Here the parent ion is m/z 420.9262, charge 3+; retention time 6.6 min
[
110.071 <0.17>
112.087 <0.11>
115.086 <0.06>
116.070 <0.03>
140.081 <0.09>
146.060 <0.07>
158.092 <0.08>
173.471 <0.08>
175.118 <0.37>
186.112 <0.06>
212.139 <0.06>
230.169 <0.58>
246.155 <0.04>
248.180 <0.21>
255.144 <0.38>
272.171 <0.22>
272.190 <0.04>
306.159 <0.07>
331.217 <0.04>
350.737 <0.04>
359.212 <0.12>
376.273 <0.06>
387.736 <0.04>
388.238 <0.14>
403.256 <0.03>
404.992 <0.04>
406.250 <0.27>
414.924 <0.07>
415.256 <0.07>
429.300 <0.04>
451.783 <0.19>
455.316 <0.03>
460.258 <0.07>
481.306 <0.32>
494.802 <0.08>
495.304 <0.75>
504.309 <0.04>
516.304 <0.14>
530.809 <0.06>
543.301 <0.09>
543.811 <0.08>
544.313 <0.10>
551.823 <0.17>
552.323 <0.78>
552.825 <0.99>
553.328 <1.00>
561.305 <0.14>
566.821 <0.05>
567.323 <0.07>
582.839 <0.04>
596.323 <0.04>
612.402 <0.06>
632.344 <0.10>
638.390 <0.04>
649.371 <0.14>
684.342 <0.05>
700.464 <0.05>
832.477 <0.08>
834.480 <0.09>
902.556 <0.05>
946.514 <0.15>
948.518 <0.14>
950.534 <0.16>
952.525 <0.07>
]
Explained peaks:
m/z 175.118: y1 +R
m/z 272.171: y2 +P
m/z 700.464: y4 +AK[TMT6plex]
m/z 350.737: y4^2+
m/z 902.556: y6 +TT
m/z 451.783: y6^2+
m/z 359.212: b1 +[TMT6plex]-E
m/z 460.258: b2 +T
m/z 561.305: b3 +T
m/z 632.344: b4 +A
m/z 495.304: b5^2+ +K[TMT6plex]
m/z 158.092: y1-NH3
m/z 255.144: y2-NH3
m/z 612.402: y3-NH3
m/z 543.301: b3-H2O
m/z 331.217: a1
m/z 414.924: prec-H2O^3+
m/z 112.087: Imm-R-NH3
m/z 230.169: whole tag
m/z 415.256: prec-H2O^3+ isotope
Top candidate: [TMT6plex]-ETTAK[TMT6plex]PR
Confidence: 99%
Mods: a TMT 6/10/11-plex tag on the N-terminus and a TMT 6/10/11-plex tag on K5
Calculated monoisotopic mass: 1259.7603 Da
Protein match: Lon protease homolog, mitochondrial (PIM1, G0S8D7)
Residues: 874-880
Taxon: Chaetomium thermophilum
Order taken from the database: none

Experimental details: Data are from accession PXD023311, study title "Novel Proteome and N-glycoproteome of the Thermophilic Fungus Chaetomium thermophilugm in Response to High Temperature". The sample derives from Thermochaetoides thermophila. Sample details: strain: CGMCC 3.17990; material: mycelium; medium: CCM medium; time: 3 days growth; temperature: 30, 50 and 55 °C mixed in one TMT set; fraction: 6. Proteins were cut into peptides with trypsin. The peptide ions were fragmented by HCD; the mass spectrometer was Q Exactive Plus.